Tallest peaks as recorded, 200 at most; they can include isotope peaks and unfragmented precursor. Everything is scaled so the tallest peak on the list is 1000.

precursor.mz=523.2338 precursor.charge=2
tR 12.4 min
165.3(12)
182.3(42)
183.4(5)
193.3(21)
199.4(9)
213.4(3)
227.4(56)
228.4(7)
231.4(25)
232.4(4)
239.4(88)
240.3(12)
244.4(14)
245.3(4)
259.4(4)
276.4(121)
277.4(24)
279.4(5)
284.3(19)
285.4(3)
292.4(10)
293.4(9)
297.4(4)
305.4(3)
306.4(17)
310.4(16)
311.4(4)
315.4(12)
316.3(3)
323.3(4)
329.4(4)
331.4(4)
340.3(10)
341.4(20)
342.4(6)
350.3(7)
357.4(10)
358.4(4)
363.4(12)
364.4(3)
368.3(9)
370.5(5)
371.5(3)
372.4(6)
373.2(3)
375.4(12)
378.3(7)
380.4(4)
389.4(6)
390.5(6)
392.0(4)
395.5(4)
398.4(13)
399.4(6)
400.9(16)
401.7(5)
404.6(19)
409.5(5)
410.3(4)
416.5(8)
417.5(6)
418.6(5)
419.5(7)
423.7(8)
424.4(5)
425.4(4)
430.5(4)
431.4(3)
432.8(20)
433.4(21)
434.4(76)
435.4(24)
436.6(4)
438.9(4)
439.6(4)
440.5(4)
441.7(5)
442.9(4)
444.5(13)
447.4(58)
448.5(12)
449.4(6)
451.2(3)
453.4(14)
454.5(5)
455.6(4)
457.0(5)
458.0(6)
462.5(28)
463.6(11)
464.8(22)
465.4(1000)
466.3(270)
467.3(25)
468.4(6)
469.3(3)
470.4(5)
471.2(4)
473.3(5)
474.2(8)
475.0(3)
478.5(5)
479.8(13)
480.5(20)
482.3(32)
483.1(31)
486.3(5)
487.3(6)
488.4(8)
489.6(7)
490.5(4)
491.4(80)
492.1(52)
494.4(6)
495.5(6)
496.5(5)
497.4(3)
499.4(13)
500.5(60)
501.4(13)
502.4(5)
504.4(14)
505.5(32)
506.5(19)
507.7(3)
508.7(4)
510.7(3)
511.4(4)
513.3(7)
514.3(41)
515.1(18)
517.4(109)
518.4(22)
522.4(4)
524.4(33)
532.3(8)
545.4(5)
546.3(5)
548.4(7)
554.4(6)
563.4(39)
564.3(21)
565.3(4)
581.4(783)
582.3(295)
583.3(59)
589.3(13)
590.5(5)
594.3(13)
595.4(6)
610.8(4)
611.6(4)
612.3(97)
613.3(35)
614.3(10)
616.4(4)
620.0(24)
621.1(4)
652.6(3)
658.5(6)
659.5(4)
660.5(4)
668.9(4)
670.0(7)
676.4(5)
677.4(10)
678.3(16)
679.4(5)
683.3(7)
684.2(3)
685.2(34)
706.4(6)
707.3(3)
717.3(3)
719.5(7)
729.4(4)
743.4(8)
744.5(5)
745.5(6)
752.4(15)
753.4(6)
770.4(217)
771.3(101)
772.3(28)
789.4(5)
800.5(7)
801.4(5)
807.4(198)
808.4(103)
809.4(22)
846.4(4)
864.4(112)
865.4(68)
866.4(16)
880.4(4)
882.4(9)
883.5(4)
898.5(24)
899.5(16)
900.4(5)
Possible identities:
  FKSAM[Oxidation]PEGY - 0.99
Mods: oxidation on M5
Precursor error: -5.3 ppm
Explained intensity: 66%
Taxon: Aequorea victoria
Observed mass: 1044.453 Da
Residues whose order the peaks leave open: S3-A4, P6-E7
Fragment assignments:
182.3  y1
239.4  y2
276.4  b2
434.4  b4
435.4  b4 M+1
447.4  y4-18
448.5  y4-18 M+1
465.4  y4
466.3  y4 M+1
563.4  b5-18
581.4  b5
582.3  b5 M+1
612.3  y5
613.3  y5 M+1
770.4  y7
771.3  y7 M+1
807.4  b7
808.4  b7 M+1
864.4  b8
865.4  b8 M+1
898.5  y8
899.5  y8 M+1

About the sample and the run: Organism: Homo sapiens. Conditions of this sample: strain: MCF-10A; material: cells, GFP-CELF1 immunoprecipitate gel band; genotype: overexpression of GFP-tagged wild-type CELF1; extract: chymotrypsin digest. Protease used: chymotrypsin. MS instrument: Orbitrap Fusion Lumos | fragmentation: CID. Expect fragment mass errors of up to 0.5 m/z.